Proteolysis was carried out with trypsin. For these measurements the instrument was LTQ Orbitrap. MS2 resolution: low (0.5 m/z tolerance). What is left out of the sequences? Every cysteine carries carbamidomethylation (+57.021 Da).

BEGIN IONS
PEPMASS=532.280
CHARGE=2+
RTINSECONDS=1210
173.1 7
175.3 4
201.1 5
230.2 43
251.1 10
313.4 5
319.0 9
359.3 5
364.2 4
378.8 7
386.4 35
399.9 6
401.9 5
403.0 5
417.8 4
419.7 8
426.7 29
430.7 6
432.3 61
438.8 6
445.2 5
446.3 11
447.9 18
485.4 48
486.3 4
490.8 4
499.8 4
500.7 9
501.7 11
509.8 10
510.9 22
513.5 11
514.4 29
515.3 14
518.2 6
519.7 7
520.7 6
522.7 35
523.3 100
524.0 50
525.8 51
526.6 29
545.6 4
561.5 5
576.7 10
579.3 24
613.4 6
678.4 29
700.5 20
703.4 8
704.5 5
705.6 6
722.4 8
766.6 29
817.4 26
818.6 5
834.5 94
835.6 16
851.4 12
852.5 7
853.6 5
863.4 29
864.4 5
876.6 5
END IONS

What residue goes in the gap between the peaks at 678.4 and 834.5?
The step is 156.1; arginine (R) has residue mass 156.1 and matches it.

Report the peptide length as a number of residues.
A total of 9 residues.

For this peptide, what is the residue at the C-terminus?
The residue is asparagine (N).

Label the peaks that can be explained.
173.1,a(2)
201.1,b(2)
230.2,y(2)
364.2,b(3)
386.4,y(3)
432.3,y(7)²⁺
485.4,y(4)
486.3,y(4)+i
523.3,precursor-H2O²⁺
561.5,b(5)-H2O
579.3,b(5)
613.4,y(5)
678.4,b(6)
700.5,y(6)
817.4,b(7)-NH3
818.6,b(7)-NH3+i
834.5,b(7)
835.6,b(7)+i
863.4,y(7)
864.4,y(7)+i

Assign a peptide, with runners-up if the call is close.
SLYSQVRPN
Reliability: 0.99

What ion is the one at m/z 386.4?
The peak at m/z 386.4 belongs to y(3), i.e. the last 3 residues (RPN), charge 1+.

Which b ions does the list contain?
b2, b3, b5, b6 and b7.

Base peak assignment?
The signal at m/z 523.3 corresponds to precursor-H2O²⁺, namely the whole peptide after loss of water.

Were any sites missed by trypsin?
No.